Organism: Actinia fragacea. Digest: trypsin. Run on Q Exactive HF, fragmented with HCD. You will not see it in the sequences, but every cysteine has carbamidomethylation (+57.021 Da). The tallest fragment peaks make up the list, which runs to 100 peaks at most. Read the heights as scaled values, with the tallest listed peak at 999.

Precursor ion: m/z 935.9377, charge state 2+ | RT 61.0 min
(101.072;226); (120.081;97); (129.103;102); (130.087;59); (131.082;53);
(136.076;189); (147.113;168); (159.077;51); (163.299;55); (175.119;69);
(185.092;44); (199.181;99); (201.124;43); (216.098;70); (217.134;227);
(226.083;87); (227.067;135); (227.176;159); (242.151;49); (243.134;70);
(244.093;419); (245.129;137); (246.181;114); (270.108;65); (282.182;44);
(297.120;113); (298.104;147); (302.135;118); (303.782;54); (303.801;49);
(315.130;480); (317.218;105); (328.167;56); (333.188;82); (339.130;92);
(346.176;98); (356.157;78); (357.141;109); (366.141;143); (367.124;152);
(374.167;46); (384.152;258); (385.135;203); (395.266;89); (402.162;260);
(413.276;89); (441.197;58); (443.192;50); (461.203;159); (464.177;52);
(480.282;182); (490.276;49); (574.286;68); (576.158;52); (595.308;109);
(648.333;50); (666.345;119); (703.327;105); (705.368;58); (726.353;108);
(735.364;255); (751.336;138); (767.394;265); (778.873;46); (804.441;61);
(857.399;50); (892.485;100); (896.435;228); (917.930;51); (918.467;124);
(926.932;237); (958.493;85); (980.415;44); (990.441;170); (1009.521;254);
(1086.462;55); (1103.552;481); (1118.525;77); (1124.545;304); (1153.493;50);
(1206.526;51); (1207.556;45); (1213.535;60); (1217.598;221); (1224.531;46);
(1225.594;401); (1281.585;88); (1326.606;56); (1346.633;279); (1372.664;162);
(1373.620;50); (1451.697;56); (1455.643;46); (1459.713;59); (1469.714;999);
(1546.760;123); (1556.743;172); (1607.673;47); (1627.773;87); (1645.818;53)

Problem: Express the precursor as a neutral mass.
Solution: (m/z − 1.00728) × 2 = 1869.861 Da.

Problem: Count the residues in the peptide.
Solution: 17 residues long.

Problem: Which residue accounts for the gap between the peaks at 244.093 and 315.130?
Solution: The step is 71.037; alanine (A) has residue mass 71.037 and matches it.

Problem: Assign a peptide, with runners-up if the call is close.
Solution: QDASPFTDLETADYAVK, very strong

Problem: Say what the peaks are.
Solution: a1 101.072 | F immonium 120.081 | y1-H2O 129.103 | y1-NH3 130.087 | int AS-CO 131.082 | Y immonium 136.076 | y1 147.113 | int AS 159.077 | int SP 185.092 | a2 216.098 | int PF-CO 217.134 | b2-H2O 226.083 | b2-NH3 227.067 | int LE 243.134 | b2 244.093 | int PF 245.129 | y2 246.181 | b3-H2O 297.120 | b3-NH3 298.104 | int ETA 302.135 | b3 315.130 | y3 317.218 | int PFT-H2O 328.167 | int PFT 346.176 | a4 374.167 | b4-H2O 384.152 | b4-NH3 385.135 | b4 402.162 | int PFTD 461.203 | y4 480.282 | int PFTDL 574.286 | y5 595.308 | y6-H2O 648.333 | y6 666.345 | int PFTDLE 703.327 | y13-H2O²⁺ 726.353 | y13²⁺ 735.364 | y7 767.394 | y14²⁺ 778.873 | y8 896.435 | precursor-H2O²⁺ 926.932 | y9 1009.521 | y10 1124.545 | y11 1225.594 | y12 1372.664 | y13-H2O 1451.697 | y13 1469.714 | y14 1556.743 | b15-H2O 1607.673 | y15 1627.773

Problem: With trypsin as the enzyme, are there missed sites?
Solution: It has none.